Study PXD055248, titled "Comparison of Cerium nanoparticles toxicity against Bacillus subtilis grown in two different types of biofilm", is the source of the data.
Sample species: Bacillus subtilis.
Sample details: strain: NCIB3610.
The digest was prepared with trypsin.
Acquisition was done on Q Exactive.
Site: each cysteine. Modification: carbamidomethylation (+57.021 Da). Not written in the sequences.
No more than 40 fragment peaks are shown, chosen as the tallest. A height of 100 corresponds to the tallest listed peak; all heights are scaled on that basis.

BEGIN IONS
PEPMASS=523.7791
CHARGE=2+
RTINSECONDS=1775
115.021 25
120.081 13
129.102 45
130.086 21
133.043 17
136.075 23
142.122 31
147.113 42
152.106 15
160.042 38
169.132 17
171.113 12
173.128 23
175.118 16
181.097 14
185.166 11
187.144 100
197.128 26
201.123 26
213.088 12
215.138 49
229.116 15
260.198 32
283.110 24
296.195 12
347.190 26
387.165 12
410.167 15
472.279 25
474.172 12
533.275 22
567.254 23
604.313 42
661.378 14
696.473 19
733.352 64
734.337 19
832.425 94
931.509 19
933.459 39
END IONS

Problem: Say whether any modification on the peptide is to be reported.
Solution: Modifications to report: none.

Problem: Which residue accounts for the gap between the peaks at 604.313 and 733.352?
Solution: The peaks are 129.039 apart, matching glutamate (E) with residue mass 129.043.

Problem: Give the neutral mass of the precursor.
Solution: 1045.544 Da = 2 × (m/z − 1.00728).

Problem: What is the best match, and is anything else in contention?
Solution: LTVEAWAEK 0.99

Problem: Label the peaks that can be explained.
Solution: 187.144: a2 | 832.425: y7 | 733.352: y6 | 215.138: b2 | 129.102: y1-H2O | 147.113: y1 | 604.313: y5 | 933.459: y8 | 197.128: b2-H2O | 347.190: y3 | 201.123: TV internal | 173.128: TV-CO internal | 533.275: y4 | 130.086: y1-NH3 | 229.116: VE internal | 387.165: EAW internal | 296.195: b3-H2O

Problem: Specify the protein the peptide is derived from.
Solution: Maltose-6'-phosphate glucosidase (glvA, P54716), residues 394 to 402.

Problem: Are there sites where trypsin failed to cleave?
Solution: No site was missed.

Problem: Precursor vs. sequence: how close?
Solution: Expected m/z 523.7795; deviation -0.7 ppm.